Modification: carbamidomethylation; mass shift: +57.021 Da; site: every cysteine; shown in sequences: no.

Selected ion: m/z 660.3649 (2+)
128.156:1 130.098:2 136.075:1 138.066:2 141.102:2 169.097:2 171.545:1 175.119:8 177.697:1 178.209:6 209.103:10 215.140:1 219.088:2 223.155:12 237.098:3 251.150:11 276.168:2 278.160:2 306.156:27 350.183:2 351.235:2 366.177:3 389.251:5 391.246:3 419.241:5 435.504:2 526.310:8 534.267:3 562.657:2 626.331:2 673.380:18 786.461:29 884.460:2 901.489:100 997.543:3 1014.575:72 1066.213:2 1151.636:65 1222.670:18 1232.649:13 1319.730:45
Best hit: PAHIDIFHLTR - very high
Elemental formula: C61H94N18O15
Share of listed intensity explained: 91%
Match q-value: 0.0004
Precursor neutral mass: 1318.715 Da
Order taken from the database: none
Explained peaks: 901.489: y7, 1014.575: y8, 1151.636: y9, 1319.730: precursor, 786.461: y6, 306.156: b3, 1222.670: y10, 673.380: y5, 223.155: internal HI-CO, 251.150: internal HI, 209.103: internal AH, 526.310: y4, 175.119: y1, 419.241: b4, 389.251: y3, 391.246: a4, 366.177: internal HID, 997.543: y8-NH3, 534.267: b5, 884.460: y7-NH3, 141.102: a2, 278.160: a3, 276.168: y2, 169.097: b2, 215.140: internal LT

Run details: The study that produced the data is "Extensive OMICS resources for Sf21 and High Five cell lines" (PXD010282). The study's record names Spodoptera frugiperda and Trichoplusia ni. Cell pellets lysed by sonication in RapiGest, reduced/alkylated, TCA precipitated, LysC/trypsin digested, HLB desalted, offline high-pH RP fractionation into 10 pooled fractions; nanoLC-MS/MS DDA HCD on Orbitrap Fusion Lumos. The sample: strain: High Five; material: cells; extract: tryptic peptides, high pH reversed-phase prefractionated; method: MaxQuant Andromeda peak list, HCD FTMS. For digestion, trypsin was used. The peak lists were processed by MaxQuant, which moves fragments of known charge to their 1+ m/z.